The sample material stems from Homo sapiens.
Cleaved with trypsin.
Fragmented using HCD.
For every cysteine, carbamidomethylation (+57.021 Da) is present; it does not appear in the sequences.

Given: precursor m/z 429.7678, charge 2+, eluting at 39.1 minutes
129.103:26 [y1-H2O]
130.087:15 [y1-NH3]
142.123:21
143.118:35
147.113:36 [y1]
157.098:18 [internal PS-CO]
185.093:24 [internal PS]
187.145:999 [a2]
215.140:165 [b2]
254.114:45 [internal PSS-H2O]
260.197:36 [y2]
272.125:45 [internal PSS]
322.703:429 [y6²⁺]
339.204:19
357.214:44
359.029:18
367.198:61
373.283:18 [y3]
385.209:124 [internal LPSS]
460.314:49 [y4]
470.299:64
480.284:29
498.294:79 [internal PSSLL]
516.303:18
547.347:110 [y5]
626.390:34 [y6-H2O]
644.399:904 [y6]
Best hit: TLPSSLLK
Certainty: 99%
Mods: none
Bonds covered: 6 of 7
Organism: Homo sapiens
Order taken from the database: T1-L2